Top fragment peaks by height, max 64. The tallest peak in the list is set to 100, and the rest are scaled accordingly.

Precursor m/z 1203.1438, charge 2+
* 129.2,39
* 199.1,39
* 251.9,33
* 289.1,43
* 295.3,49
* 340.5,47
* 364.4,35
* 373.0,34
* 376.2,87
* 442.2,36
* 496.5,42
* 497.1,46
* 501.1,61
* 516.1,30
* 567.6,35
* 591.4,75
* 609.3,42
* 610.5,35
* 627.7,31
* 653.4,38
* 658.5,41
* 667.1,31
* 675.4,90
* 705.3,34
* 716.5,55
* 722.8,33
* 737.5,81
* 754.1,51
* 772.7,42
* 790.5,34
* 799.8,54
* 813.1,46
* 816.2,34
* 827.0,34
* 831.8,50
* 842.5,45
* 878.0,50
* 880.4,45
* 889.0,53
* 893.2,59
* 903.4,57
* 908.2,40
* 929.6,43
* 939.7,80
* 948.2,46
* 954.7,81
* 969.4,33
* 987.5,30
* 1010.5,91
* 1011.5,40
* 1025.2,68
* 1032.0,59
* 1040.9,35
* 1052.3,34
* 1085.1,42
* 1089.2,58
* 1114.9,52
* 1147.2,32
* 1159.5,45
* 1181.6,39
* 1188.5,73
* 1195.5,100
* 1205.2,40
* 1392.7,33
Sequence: IIIISSINGQK(carb)GQAGQTNYSAAK - uncertain, 40%
Assigned peaks:
* 129.2,39 n/a
* 199.1,39 a2
* 251.9,33 n/a
* 289.1,43 y3
* 295.3,49 n/a
* 340.5,47 b3
* 364.4,35 n/a
* 373.0,34 n/a
* 376.2,87 y4
* 442.2,36 n/a
* 496.5,42 n/a
* 497.1,46 n/a
* 501.1,61 n/a
* 516.1,30 n/a
* 567.6,35 n/a
* 591.4,75 n/a
* 609.3,42 n/a
* 610.5,35 n/a
* 627.7,31 n/a
* 653.4,38 y6
* 658.5,41 n/a
* 667.1,31 n/a
* 675.4,90 n/a
* 705.3,34 n/a
* 716.5,55 n/a
* 722.8,33 n/a
* 737.5,81 n/a
* 754.1,51 n/a
* 772.7,42 n/a
* 790.5,34 n/a
* 799.8,54 n/a
* 813.1,46 n/a
* 816.2,34 n/a
* 827.0,34 n/a
* 831.8,50 n/a
* 842.5,45 n/a
* 878.0,50 n/a
* 880.4,45 n/a
* 889.0,53 n/a
* 893.2,59 n/a
* 903.4,57 n/a
* 908.2,40 n/a
* 929.6,43 n/a
* 939.7,80 y9
* 948.2,46 n/a
* 954.7,81 n/a
* 969.4,33 n/a
* 987.5,30 n/a
* 1010.5,91 y10
* 1011.5,40 y10 isotope
* 1025.2,68 n/a
* 1032.0,59 n/a
* 1040.9,35 n/a
* 1052.3,34 n/a
* 1085.1,42 n/a
* 1089.2,58 n/a
* 1114.9,52 n/a
* 1147.2,32 n/a
* 1159.5,45 n/a
* 1181.6,39 n/a
* 1188.5,73 n/a
* 1195.5,100 y12
* 1205.2,40 n/a
* 1392.7,33 n/a

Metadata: Source species: Methylorubrum extorquens PA1. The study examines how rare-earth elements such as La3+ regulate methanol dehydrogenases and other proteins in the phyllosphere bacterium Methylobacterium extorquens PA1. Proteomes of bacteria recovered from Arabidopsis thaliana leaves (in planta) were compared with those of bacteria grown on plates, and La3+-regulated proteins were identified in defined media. The sample: strain: PA1; material: bacterial cells. Proteins were digested with trypsin. Instrument = Orbitrap Fusion; fragmentation = HCD. The fragment scans are low resolution (about ±0.5 m/z).